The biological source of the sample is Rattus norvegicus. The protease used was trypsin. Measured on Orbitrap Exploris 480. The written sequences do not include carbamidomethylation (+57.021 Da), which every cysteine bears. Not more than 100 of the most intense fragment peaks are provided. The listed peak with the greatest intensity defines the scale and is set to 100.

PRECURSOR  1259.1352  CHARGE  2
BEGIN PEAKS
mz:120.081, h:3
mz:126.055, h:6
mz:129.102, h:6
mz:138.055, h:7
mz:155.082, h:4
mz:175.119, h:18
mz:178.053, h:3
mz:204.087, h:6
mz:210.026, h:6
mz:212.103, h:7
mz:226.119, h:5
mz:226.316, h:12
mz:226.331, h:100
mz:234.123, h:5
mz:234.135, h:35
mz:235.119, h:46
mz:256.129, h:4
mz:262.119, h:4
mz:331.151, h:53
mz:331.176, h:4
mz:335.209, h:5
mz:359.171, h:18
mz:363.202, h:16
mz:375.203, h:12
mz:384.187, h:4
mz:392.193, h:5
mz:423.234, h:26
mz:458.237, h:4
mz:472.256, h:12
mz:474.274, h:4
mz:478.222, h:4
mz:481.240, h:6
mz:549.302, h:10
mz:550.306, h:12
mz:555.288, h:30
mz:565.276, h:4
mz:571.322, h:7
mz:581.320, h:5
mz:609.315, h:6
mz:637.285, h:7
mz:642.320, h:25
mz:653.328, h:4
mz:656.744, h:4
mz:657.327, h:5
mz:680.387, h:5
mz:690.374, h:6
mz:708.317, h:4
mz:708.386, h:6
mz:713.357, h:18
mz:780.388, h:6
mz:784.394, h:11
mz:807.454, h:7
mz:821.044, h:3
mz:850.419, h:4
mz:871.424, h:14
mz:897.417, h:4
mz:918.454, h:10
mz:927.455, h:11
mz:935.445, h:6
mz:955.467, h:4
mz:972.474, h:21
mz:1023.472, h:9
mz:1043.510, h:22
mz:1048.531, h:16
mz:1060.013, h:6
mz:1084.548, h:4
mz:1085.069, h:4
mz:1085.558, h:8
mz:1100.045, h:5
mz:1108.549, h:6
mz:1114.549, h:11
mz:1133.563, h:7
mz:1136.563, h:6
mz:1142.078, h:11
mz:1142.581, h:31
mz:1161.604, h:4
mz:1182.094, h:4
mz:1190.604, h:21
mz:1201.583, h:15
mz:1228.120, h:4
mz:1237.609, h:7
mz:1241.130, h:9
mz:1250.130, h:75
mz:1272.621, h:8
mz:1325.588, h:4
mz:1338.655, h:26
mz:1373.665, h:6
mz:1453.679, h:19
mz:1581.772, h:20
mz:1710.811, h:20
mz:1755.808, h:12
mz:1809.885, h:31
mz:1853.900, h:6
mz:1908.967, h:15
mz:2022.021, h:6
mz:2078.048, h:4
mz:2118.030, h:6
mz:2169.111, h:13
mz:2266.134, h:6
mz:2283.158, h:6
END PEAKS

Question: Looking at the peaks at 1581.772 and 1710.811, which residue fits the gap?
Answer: That is a gap of 129.039, so it matches glutamate (E) (residue mass 129.043).

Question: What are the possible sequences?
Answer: {"HPNFLVVEKDTTINEIEDTFR": "high"}

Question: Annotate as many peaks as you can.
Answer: imm F (120.081); y1 (175.119); int(PN) (212.103); int(NF-CO) (234.123); b2 (235.119); int(NF) (262.119); b3-H2O (331.151); int(PNF) (359.171); int(NFL) (375.203); y3 (423.234); int(PNFL) (472.256); int(NFLV) (474.274); b4-H2O (478.222); int(PNFLV) (571.322); a5 (581.320); b5 (609.315); a6 (680.387); b6-H2O (690.374); b6 (708.386); y6 (780.388); b7 (807.454); y8 (1023.472); y18++ (1085.069); y19-NH3++ (1133.563); y9 (1136.563); y19++ (1142.078); b10-H2O (1161.604); y20-NH3++ (1182.094); y20++ (1190.604); y10 (1237.609); parent-H2O++ (1250.130); y11 (1338.655); y12 (1453.679); y13 (1581.772); y14 (1710.811); y15 (1809.885); y16 (1908.967); y17 (2022.021); y18 (2169.111); y19-NH3 (2266.134); y19 (2283.158)

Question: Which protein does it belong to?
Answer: V-type proton ATPase subunit F (Atp6v1f, P50408), residues 33 to 53 (shared; other genes: 1).

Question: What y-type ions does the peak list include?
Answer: y1, y3, y6, y8, y9, y10, y11, y12, y13, y14, y15, y16, y17, y18, y19 and y20.

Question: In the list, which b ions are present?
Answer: b2, b5, b6 and b7.